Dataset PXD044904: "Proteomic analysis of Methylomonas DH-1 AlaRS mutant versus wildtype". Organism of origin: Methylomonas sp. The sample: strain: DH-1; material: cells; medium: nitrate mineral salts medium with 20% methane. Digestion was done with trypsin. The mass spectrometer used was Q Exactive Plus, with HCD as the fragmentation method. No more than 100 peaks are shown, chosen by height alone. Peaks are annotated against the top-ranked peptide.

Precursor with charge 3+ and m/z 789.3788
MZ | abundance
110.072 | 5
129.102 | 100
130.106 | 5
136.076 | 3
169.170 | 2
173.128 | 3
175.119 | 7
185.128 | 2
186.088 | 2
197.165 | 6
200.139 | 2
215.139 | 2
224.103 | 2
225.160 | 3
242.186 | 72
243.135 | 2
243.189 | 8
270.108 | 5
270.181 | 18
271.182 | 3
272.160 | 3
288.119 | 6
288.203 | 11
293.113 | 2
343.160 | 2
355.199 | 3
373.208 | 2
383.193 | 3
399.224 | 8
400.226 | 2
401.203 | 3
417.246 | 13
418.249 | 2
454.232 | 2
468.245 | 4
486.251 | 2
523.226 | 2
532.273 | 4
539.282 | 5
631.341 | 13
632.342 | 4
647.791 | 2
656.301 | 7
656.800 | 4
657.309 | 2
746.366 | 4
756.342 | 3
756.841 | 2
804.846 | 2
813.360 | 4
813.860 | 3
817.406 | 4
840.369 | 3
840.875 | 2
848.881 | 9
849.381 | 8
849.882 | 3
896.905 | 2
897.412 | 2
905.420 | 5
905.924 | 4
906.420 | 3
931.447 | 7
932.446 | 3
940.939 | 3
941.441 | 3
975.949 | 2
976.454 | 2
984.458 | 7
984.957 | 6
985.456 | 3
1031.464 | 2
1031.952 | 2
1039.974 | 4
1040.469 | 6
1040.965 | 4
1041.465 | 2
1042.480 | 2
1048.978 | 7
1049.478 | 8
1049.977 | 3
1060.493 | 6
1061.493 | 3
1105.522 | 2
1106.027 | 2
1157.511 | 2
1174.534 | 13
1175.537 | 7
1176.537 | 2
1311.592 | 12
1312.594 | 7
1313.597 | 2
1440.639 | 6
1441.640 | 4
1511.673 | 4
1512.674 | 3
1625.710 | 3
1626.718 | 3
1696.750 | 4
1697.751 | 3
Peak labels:
a1	129.102
a2	242.186
b2	270.181
y10	1174.534
y5	631.341
y3	417.246
y11	1311.592
y2	288.203
y15^2+	848.881
b3	399.224
a2 13C	243.189
y19^2+ 13C	1049.478
y15^2+ 13C	849.381
y18^2+	984.458
y11^2+	656.301
y11 13C	1312.594
y8	931.447
y10 13C	1175.537
y19^2+	1048.978
y1	175.119
y18^2+ 13C	984.957
internal ESA	288.119
y9	1060.493
y12	1440.639
b19^2+ 13C	1040.469
a1 13C	130.106
imm. H	110.072
y16^2+	905.420
internal ESA-H2O	270.108
b5-H2O	539.282
y11^2+ 13C	656.800
b19^2+ 13C2	1040.965
y5 13C	632.342
b19^2+	1039.974
y13	1511.673
b4-H2O	468.245
y4	532.273
y6	746.366
y7	817.406
y14^2+	813.360
y15	1696.750
y16^2+ 13C	905.924
y12 13C	1441.640
y14	1625.710
y19^2+ 13C2	1049.977
y14^2+ 13C	813.860
y15^2+ 13C2	849.882
y8 13C	932.446
y17^2+ 13C	941.441
y14 13C	1626.718
y17^2+	940.939
y9 13C	1061.493
y13^2+	756.342
b2 13C	271.182
internal LESA	401.203
y18^2+ 13C2	985.456
y15 13C	1697.751
y13 13C	1512.674
y16^2+ 13C2	906.420
y15-NH3^2+	840.369
internal SAI	272.160
y20^2+ 13C	1106.027
internal AN	186.088
y11 13C2	1313.597
internal LE	243.135
y10 13C2	1176.537
y3 13C	418.249
y20^2+	1105.522
b19^2+ 13C3	1041.465
y10-NH3	1157.511
b4	486.251
y18-NH3^2+	975.949
b3 13C	400.226
y16-NH3^2+ 13C	897.412
internal AI	185.128
y11-NH3^2+	647.791
y18-NH3^2+ 13C	976.454
internal LE-CO	215.139
y16-NH3^2+	896.905
y13^2+ 13C	756.841
y14-NH3^2+	804.846
y15-NH3^2+ 13C	840.875
Candidates:
1) (+57.02)-VLESAIANAEHNENADVDELR - likely
Observed mass: 2365.115 Da